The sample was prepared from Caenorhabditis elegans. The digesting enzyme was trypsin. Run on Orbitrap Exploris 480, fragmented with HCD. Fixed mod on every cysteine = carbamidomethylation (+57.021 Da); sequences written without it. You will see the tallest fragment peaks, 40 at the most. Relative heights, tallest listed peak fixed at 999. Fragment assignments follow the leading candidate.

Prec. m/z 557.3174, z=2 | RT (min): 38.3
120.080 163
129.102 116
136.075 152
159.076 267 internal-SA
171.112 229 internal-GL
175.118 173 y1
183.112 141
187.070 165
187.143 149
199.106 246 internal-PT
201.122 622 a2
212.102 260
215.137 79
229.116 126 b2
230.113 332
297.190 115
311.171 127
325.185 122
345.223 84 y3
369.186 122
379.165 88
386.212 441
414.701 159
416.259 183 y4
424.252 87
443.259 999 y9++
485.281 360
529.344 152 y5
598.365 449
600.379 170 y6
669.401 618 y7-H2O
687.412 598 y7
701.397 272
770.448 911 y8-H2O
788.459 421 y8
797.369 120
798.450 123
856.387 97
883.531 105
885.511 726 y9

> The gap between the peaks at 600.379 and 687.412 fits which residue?
The residue matching the gap of 87.033 is serine (S), residue mass 87.032.

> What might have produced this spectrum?
EVPTSALAGLR
Match probability: 99%

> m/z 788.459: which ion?
Peak at m/z 788.459, assigned y8: the last 8 residues (TSALAGLR), charge 1+.

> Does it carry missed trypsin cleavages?
No missed sites.

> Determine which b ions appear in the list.
b2.